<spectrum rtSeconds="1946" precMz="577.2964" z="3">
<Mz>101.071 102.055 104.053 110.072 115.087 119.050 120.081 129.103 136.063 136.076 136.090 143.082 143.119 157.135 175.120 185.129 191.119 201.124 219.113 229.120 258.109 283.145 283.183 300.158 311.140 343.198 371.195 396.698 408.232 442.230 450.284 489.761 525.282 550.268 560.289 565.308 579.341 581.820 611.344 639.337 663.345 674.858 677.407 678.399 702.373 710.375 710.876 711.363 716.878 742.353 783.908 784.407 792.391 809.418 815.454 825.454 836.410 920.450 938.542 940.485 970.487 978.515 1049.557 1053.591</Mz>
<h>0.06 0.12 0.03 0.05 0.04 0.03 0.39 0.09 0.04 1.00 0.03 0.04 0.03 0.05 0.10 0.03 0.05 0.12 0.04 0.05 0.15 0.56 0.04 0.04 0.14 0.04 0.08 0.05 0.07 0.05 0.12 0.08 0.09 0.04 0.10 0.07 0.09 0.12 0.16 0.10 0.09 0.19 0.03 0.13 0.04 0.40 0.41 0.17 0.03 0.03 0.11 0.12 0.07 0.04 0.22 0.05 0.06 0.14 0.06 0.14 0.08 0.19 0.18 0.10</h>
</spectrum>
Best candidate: YFAADIAYHLDKFR
Certainty: 0.99
Alternative assignments: none
Chemical formula: C83H116N20O21 | Monoisotopic mass: 1728.8624 Da | Cleavages seen: 12 of 13 | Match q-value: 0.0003 | From protein: Arginine--tRNA ligase (argS, A0A1M6KBN1) | Protein positions: 320-333 | Termini: one end was not made by the enzyme | Order taken from the database: K12-F13
Fragment assignments:
ion	m/z
immonium H	110.072
internal AA-CO	115.087
immonium F	120.081
immonium Y	136.076
internal AA	143.082
internal IA-CO	157.135
y1	175.120
internal IA	185.129
internal FA-CO	191.119
internal DI-CO	201.124
internal FA	219.113
internal DI	229.120
internal AAD	258.109
a2	283.145
internal ADI	300.158
b2	311.140
internal AADI	371.195
y6^2	408.232
y3	450.284
y7^2	489.761
y8^2	525.282
y4	565.308
y9^2	581.820
y10^2	639.337
y11^2	674.858
y5	678.399
y12^2	710.375
y12^2+i	710.876
y13^2	783.908
y13^2+i	784.407
y6	815.454
y7	978.515
y8	1049.557

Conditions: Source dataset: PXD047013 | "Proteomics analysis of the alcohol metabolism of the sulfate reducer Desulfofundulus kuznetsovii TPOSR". Sample from Desulfofundulus sp. TPOSR. The study asks which enzymes a newly isolated thermophilic sulfate reducer uses to oxidise methanol, since its methyl transferase operon is incomplete. Cells were grown with sulfate and methanol, ethanol or lactate as electron donor, in medium with or without cobalt and vitamin B12, and whole-cell proteomes were compared by label-free quantification. Sample conditions: strain: TPOSR (DSM 110707); genome: GCF_011393055.1; material: cells; treatment: lactate (20 mM) as electron donor; time: mid-exponential phase. Proteolysis: trypsin. MS2 spectra: HCD, acquired on Orbitrap Exploris 480.